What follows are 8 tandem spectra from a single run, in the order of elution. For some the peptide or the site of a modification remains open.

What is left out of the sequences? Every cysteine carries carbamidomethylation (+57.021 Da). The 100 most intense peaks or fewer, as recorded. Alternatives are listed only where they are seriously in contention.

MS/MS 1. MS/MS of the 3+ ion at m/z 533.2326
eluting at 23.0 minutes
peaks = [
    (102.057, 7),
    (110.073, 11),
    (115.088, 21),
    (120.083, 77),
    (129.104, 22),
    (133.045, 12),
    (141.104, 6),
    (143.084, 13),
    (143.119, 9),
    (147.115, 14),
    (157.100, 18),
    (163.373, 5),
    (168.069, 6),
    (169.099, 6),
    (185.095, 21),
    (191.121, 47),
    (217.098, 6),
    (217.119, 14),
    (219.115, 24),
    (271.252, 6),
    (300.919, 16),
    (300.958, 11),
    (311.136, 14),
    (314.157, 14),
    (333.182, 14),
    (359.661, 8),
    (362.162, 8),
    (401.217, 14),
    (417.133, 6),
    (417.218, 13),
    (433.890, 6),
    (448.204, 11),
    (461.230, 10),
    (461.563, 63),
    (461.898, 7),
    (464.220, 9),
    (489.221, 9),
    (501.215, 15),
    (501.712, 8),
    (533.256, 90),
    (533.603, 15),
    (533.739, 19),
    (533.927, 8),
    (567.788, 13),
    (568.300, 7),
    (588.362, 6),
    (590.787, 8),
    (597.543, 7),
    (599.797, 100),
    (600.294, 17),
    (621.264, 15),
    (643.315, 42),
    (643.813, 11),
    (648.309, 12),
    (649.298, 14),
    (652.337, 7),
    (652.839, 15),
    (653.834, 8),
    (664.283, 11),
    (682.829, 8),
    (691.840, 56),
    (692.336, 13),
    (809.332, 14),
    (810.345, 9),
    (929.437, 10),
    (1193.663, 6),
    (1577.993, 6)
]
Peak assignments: y1 147.115, y4 464.220, y6 649.298, y7 809.332, y9++ 489.221, b3 362.162, b4 461.230, b5 621.264, b5++ 311.136, b6++ 359.661, y1-H2O 129.104, imm. H 110.073, imm. C(cam) 133.045
Proposed sequence: SHHVCPACGQYD(-h2o)GK, 35%

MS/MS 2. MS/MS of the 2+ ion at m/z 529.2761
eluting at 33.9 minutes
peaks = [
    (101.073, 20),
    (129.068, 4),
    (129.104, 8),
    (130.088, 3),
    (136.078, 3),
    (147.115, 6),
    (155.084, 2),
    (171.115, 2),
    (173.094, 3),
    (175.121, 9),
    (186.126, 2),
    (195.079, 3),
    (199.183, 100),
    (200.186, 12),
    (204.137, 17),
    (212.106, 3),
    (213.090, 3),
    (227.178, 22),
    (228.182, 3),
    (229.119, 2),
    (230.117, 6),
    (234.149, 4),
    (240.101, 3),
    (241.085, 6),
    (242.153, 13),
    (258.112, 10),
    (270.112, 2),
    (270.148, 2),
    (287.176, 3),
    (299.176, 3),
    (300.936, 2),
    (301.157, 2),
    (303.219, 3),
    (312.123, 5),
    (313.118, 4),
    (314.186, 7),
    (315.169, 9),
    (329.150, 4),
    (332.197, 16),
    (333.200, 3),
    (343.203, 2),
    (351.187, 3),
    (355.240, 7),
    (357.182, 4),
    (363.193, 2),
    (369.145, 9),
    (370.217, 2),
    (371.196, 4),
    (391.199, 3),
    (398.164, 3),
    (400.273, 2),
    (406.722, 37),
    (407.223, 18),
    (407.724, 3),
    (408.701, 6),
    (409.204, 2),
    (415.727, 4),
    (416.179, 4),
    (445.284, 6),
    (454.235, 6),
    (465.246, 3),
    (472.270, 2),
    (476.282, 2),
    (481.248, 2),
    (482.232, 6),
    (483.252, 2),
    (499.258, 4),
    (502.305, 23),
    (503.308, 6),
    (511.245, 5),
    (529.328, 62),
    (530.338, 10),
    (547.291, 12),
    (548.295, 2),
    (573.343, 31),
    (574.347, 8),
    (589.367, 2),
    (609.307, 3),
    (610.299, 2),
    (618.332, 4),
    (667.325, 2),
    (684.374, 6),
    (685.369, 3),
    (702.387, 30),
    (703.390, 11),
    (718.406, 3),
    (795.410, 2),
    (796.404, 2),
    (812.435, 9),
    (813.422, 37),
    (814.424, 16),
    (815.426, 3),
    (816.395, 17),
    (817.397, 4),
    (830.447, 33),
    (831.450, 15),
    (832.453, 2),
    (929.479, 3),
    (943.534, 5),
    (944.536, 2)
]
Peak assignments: y1 175.121, y3 391.199, y5 547.291, y6 618.332, y7++ 351.187, y8 816.395, y8++ 408.701, y9 929.479, y9++ 465.246, b2 129.068, b3 242.153, b4 357.182, y6-NH3++ 301.157, a2 101.073, y8++ isotope 409.204, y5 isotope 548.295, y8 isotope 817.397
Proposed sequence: GALDT(-h2o)AGVTDR, 70%

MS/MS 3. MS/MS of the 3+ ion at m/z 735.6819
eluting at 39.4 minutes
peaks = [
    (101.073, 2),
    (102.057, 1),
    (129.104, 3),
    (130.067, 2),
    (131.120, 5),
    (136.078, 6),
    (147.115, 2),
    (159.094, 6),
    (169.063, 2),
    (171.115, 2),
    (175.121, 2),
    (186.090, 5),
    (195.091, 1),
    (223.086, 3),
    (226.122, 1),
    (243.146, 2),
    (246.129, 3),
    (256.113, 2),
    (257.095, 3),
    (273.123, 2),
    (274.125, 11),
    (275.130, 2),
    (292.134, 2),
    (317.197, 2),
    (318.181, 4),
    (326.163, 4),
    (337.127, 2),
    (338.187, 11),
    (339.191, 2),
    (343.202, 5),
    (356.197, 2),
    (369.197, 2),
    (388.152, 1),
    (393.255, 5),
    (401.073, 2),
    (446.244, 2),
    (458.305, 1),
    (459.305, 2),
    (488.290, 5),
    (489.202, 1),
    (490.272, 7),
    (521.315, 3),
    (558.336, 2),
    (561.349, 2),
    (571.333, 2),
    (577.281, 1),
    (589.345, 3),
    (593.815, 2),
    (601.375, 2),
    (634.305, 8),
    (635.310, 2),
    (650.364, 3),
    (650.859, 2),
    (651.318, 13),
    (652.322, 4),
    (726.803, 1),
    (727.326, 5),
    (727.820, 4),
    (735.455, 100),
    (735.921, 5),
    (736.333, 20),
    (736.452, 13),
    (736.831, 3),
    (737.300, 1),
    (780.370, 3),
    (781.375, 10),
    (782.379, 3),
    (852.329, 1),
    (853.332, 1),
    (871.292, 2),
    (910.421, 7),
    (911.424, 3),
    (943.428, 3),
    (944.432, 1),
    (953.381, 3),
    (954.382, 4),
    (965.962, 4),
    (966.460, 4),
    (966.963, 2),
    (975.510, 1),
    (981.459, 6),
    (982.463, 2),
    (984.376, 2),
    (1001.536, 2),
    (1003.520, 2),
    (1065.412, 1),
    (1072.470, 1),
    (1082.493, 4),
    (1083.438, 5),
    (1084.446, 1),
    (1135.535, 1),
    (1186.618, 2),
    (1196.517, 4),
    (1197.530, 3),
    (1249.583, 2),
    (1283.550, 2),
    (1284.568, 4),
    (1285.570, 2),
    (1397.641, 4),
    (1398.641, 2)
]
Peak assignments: y1 175.121, y2 338.187, y5 651.318, y5++ 326.163, y6 780.370, y7 943.428, y8 1072.470, y11 1397.641, y15++ 965.962, b2 274.125, b8 1003.520, y10-NH3 1283.550, b2-H2O 256.113, a2 246.129, imm. Q 101.073, imm. E 102.057, imm. Y 136.078, b2 isotope 275.130, y2 isotope 339.191, y5 isotope 652.322, y6 isotope 781.375, y6 2nd isotope 782.379, y7 isotope 944.432, y15++ isotope 966.460, y15++ 2nd isotope 966.963, y11 isotope 1398.641
Proposed sequence: LCYQNKPVEEYEPTDYR with an M+1 precursor, 99%
Species: Carnobacterium maltaromaticum

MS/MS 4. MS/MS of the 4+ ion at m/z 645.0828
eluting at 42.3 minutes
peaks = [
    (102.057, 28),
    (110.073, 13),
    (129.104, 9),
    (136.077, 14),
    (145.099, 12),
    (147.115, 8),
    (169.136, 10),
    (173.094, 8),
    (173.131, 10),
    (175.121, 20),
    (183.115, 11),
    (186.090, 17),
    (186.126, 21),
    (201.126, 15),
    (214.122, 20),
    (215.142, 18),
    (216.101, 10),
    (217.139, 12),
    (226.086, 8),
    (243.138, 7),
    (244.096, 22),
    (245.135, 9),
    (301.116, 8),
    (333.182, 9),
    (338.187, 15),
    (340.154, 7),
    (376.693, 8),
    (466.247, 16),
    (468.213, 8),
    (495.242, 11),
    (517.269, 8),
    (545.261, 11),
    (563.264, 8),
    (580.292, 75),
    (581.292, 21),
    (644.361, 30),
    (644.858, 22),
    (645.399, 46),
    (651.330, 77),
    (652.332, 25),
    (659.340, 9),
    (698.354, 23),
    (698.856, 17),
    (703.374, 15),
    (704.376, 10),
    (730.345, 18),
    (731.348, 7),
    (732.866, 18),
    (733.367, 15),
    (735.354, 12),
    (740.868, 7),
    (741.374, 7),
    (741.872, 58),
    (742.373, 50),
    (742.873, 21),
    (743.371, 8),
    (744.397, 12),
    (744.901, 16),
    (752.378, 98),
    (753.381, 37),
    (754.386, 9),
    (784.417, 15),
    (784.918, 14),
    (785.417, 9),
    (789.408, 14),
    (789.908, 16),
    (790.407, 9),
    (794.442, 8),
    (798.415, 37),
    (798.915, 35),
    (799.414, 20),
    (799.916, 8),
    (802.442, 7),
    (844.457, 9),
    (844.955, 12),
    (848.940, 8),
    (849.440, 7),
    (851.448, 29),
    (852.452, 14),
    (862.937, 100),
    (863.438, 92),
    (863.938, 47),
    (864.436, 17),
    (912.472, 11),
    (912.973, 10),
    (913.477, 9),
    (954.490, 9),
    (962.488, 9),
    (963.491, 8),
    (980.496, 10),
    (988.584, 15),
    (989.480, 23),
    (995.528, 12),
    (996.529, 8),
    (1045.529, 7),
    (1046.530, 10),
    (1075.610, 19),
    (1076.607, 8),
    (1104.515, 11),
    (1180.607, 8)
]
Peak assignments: y1 175.121, y2 338.187, y3 466.247, y4 580.292, y5 651.330, y6 752.378, y6++ 376.693, y7 851.448, y8 980.496, y10 1180.607, b2 245.135, b4 545.261, b6 730.345, b12++ 698.354, b13++ 741.872, b14++ 798.415, b15++ 862.937, b16++ 912.472, y4-NH3 563.264, y6-NH3 735.354, y8-H2O 962.488, b13-H2O++ 732.866, b14-H2O++ 789.408, b14-NH3++ 789.908, b17-NH3++ 954.490, b19-H2O++ 1046.530, a2 217.139, a4 517.269, int TA-CO 145.099, int TA 173.094, int SL-CO 173.131, int SL-H2O 183.115, int GQ 186.090, int SL 201.126, int LE-CO 215.142, int LE 243.138, imm. E 102.057, imm. H 110.073, imm. Y 136.077, y4 isotope 581.292, y5 isotope 652.332, b12++ isotope 698.856, b6 isotope 731.348, b13-H2O++ isotope 733.367, b13++ isotope 742.373, b13++ 2nd isotope 742.873, b13++ 3rd isotope 743.371, y6 isotope 753.381, y6 2nd isotope 754.386, b14-NH3++ isotope 790.407, b14++ isotope 798.915, b14++ 2nd isotope 799.414, b14++ 3rd isotope 799.916, y7 isotope 852.452, b15++ isotope 863.438, b15++ 2nd isotope 863.938, b15++ 3rd isotope 864.436, b16++ isotope 912.973, b16++ 2nd isotope 913.477, y8-H2O isotope 963.491
Proposed sequence: LMYHGQPVRPTDSLEVTANQYR with an M+2 precursor, 99%
Species: Carnobacterium maltaromaticum

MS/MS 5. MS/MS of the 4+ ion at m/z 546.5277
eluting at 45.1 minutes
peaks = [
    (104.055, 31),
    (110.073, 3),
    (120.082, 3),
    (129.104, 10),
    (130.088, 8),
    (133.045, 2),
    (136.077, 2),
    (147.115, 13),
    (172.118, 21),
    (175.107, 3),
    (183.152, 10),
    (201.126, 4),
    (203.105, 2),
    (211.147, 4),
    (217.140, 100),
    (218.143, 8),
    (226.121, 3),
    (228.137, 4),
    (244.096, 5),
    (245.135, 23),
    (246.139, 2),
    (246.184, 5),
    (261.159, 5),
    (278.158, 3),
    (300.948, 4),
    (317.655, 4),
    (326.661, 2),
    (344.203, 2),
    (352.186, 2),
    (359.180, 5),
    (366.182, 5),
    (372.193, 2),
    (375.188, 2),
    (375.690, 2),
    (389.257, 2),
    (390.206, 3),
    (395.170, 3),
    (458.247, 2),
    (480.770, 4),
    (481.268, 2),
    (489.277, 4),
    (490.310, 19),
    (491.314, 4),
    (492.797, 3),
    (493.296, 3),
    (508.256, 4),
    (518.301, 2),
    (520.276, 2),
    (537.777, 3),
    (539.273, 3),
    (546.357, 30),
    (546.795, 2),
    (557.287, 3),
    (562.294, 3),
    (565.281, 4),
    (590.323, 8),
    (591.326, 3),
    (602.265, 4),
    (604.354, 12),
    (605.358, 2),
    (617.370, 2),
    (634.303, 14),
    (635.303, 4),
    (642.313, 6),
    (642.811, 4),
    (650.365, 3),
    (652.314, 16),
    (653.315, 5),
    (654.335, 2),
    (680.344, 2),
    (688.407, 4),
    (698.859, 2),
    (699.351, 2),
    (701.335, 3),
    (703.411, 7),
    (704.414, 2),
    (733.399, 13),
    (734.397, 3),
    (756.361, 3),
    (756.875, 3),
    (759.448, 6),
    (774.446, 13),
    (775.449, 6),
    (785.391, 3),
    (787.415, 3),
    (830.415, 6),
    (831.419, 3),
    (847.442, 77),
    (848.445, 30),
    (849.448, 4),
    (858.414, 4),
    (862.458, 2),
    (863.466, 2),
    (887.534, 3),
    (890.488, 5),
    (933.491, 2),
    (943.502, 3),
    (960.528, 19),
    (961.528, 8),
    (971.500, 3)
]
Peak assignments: y1 147.115, y2 278.158, y6 650.365, y7 787.415, y10++ 562.294, y10+++ 375.188, y11++ 642.313, y12++ 698.859, y13++ 756.361, b5 557.287, b7 785.391, y1-H2O 129.104, y1-NH3 130.088, b5-H2O 539.273, imm. M 104.055, imm. H 110.073, imm. C(cam) 133.045, y11++ isotope 642.811
Proposed sequence: MPQSIIDICAQHHGTTLMK with an M+2 precursor, 90%
Species: Carnobacterium maltaromaticum

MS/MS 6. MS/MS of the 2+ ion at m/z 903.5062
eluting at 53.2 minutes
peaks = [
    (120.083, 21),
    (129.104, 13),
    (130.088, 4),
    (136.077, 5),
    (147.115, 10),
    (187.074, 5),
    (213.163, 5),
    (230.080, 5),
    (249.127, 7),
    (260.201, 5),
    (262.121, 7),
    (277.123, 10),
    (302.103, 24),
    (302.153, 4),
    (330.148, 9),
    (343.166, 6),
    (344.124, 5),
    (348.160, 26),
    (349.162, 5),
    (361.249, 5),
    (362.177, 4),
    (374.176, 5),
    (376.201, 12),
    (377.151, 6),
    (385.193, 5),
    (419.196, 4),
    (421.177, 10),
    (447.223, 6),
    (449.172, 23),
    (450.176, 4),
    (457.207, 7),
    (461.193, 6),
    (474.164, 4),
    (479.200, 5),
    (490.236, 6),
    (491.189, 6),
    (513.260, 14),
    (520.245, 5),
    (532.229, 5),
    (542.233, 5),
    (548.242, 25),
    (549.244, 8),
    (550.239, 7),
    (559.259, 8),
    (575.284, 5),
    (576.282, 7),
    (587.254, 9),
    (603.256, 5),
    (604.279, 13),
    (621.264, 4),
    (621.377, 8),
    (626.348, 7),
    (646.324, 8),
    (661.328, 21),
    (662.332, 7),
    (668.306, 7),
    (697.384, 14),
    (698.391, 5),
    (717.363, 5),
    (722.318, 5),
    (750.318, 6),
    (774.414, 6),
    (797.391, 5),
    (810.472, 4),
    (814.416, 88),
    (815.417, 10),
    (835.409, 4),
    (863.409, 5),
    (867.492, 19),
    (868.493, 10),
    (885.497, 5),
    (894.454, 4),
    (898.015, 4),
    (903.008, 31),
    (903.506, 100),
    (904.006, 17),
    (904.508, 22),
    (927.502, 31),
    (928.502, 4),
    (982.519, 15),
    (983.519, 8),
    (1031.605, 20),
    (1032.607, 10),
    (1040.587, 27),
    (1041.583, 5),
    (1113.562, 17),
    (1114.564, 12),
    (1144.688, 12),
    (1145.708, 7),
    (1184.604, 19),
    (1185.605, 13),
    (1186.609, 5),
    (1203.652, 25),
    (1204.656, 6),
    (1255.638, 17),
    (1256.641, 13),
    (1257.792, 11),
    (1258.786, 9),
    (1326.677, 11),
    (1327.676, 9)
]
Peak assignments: y1 147.115, y2 260.201, y3 361.249, y9 1031.605, y10 1144.688, b2 187.074, b3 302.103, b4 449.172, b5 548.242, b6 661.328, b7 774.414, y1-H2O 129.104, y1-NH3 130.088, y8-H2O 885.497, a4 421.177, a5 520.245, p++ 903.008, int DFV 362.177, imm. F 120.083, imm. Y 136.077, b4 isotope 450.176, b5 isotope 549.244, b6 isotope 662.332, p++ isotope 903.506, p++ 2nd isotope 904.006, p++ 3rd isotope 904.508, y9 isotope 1032.607
Proposed sequence: DADFVLIKPNAPYTLK with an M+1 precursor, 99%
Species: Carnobacterium maltaromaticum

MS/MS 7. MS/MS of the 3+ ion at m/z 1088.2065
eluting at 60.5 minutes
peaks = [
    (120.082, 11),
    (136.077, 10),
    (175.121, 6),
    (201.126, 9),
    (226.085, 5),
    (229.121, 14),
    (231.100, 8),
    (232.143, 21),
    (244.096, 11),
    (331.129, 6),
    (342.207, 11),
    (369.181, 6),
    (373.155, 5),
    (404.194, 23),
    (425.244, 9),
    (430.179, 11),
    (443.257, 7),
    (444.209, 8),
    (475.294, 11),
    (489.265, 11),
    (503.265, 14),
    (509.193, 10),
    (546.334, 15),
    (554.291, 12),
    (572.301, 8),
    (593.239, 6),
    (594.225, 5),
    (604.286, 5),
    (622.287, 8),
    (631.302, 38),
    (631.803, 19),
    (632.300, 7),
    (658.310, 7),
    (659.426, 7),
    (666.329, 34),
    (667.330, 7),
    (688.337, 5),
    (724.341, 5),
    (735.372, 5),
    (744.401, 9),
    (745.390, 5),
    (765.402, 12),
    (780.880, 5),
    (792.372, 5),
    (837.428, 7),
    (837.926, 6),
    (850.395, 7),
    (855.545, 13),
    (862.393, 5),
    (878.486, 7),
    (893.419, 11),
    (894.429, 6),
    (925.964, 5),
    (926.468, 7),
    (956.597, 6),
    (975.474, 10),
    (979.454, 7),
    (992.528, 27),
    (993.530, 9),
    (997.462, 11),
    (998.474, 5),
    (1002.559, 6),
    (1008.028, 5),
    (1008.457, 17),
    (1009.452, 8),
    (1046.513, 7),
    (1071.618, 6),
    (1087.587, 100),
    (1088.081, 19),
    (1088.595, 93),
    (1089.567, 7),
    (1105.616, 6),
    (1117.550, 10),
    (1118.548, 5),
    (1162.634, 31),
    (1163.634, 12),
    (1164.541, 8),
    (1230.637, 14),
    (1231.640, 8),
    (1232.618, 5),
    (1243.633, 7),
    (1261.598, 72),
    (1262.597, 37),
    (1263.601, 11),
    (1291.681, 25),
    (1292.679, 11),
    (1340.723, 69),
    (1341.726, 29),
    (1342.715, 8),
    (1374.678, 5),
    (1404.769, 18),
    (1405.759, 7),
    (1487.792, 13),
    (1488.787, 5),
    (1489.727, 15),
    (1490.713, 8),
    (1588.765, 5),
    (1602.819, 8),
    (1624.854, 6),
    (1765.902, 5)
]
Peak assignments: y1 175.121, y3 489.265, y4 604.286, y6 792.372, y7 893.419, y8 1008.457, y10 1164.541, y11 1261.598, y11++ 631.302, y12 1374.678, y13 1489.727, y14 1588.765, b8 862.393, b9 975.474, b10 1046.513, b11 1117.550, b12 1230.637, b15++ 780.880, b16++ 837.428, y11-H2O++ 622.287, int SEN 331.129, int PGVD 369.181, int VDLP 425.244, int DWQ 430.179, y11++ isotope 631.803, y11++ 2nd isotope 632.300, b16++ isotope 837.926, y7 isotope 894.429, y8 isotope 1009.452, b11 isotope 1118.548, b12 isotope 1231.640, y11 isotope 1262.597, y11 2nd isotope 1263.601
Proposed sequence: SKDVSDTEIAAISENLVDLPGVDTSTDWQR with an M+1 precursor, 98%
Species: Carnobacterium maltaromaticum

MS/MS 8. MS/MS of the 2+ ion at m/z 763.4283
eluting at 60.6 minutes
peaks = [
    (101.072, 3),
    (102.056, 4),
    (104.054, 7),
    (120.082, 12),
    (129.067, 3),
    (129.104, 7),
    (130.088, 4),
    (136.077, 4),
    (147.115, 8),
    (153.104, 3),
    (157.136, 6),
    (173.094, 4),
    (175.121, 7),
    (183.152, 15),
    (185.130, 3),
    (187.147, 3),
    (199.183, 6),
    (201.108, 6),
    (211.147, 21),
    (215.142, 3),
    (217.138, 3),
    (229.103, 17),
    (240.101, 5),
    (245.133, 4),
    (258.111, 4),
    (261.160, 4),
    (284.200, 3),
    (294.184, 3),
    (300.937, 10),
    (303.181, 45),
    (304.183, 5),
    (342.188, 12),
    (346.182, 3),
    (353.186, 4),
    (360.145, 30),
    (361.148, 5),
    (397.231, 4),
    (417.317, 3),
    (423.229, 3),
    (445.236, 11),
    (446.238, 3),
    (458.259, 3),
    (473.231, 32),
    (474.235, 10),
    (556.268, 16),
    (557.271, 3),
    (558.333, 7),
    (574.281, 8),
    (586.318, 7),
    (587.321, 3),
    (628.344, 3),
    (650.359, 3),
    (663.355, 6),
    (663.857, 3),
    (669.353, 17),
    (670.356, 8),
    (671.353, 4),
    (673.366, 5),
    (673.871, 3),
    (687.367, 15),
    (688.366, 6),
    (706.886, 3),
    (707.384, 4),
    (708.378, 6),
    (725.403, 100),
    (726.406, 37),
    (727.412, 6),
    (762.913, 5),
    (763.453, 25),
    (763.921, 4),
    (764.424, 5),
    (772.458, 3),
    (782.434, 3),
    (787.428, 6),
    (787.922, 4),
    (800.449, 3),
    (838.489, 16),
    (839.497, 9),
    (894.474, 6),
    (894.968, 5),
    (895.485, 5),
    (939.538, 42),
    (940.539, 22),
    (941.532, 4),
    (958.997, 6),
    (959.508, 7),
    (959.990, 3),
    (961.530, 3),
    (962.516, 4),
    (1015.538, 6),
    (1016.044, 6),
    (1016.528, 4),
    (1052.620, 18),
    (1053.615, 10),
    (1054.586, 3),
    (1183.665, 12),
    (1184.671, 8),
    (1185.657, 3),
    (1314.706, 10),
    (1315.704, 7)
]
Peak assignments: y1 175.121, y2 303.181, y5 628.344, y6 725.403, y7 838.489, y8 939.538, y9 1052.620, y10 1183.665, y11 1314.706, b2 211.147, b3 342.188, b4 473.231, b5 586.318, b6 687.367, b7 800.449, y6-NH3 708.378, b6-H2O 669.353, b7-H2O 782.434, a2 183.152, a4 445.236, a7 772.458, int IT-CO 187.147, int PM-CO 201.108, int IT 215.142, int MI-CO 217.138, int PM 229.103, int MI 245.133, int MIT 346.182, int PMM 360.145, int PPLD 423.229, int PMMIT 574.281, imm. Q 101.072, imm. M 104.054, y2 isotope 304.183, int PMM isotope 361.148, a4 isotope 446.238, b4 isotope 474.235, b5 isotope 587.321, b6-H2O isotope 670.356, b6 isotope 688.366, y6 isotope 726.406, y6 2nd isotope 727.412, y7 isotope 839.497, y8 isotope 940.539, y9 isotope 1053.615, y10 isotope 1184.671, y11 isotope 1315.704
Proposed sequence: IPMMITLPPLDQR with an M+1 precursor, 99%
Species: Carnobacterium maltaromaticum

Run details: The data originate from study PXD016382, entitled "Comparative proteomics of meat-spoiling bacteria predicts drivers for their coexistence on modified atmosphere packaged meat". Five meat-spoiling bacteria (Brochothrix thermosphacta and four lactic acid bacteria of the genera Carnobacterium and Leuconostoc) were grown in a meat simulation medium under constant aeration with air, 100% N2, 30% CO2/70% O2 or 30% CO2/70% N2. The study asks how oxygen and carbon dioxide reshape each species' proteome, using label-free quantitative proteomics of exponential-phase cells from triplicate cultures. Proteins were proteolysed with trypsin. The instrument in this experiment was Q Exactive HF-X; ions were fragmented by HCD.